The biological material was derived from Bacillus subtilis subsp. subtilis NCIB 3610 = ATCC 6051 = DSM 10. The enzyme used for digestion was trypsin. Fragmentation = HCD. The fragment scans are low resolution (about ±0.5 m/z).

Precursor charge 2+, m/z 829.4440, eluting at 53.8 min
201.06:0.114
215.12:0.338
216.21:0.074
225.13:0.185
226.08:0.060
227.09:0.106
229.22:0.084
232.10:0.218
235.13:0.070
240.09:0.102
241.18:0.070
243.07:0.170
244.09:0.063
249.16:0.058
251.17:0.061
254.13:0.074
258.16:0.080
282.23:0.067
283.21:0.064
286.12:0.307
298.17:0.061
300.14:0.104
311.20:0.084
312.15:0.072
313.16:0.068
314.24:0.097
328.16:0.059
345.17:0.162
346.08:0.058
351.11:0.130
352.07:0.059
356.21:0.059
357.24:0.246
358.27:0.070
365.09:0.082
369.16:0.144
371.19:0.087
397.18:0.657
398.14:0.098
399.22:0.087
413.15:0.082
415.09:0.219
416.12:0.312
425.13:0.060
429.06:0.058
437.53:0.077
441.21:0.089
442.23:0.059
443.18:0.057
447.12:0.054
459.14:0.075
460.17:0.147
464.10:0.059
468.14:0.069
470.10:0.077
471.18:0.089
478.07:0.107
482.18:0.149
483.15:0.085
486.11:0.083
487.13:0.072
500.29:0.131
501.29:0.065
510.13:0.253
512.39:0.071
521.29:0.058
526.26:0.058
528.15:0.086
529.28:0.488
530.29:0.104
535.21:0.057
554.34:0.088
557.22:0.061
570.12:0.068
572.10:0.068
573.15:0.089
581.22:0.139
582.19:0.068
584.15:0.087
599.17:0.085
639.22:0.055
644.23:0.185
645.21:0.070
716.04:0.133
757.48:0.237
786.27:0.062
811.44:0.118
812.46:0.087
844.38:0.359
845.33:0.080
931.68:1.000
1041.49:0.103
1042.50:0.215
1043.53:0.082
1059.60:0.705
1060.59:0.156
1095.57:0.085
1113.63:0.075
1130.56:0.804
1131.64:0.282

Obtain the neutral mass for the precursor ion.
Evaluating 2 × (m/z − 1.00728) gives 1656.873 Da.

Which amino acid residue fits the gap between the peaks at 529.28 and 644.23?
Here the gap is 114.95, a match for aspartate (D) with its residue mass of 115.03.

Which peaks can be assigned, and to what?
m/z 232.10: y2 +GR
m/z 345.17: y3 +L
m/z 416.12: y4 +A
m/z 529.28: y5 +L
m/z 644.23: y6 +D
m/z 757.48: y7 +L
m/z 844.38: y8 +S
m/z 931.68: y9 +S
m/z 1059.60: y10 +Q
m/z 1130.56: y11 +A
m/z 243.07: b2 +EL
m/z 300.14: b3 +G
m/z 415.09: b4 +D
m/z 528.15: b5 +L
m/z 599.17: b6 +A
m/z 328.16: y3-NH3
m/z 1041.49: y10-H2O
m/z 1042.50: y10-NH3
m/z 1113.63: y11-NH3
m/z 225.13: b2-H2O
m/z 282.23: b3-H2O
m/z 397.18: b4-H2O
m/z 510.13: b5-H2O
m/z 581.22: b6-H2O
m/z 215.12: a2
m/z 500.29: a5
m/z 398.14: b4-H2O+i
m/z 530.29: y5+i
m/z 645.21: y6+i
m/z 845.33: y8+i
m/z 1043.53: y10-NH3+i
m/z 1060.59: y10+i
m/z 1131.64: y11+i

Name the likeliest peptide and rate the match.
ELGDLAQSSLDLALGR
Conf.: confident

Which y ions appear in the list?
y2, y3, y4, y5, y6, y7, y8, y9, y10 and y11.

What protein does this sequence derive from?
Cyclic-di-AMP phosphodiesterase GdpP (gdpP, P37484), residues 276 to 291.

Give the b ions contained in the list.
b2, b3, b4, b5 and b6.

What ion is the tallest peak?
The identity of the m/z 931.68 peak is y9: the last 9 residues (SSLDLALGR), charge 1+.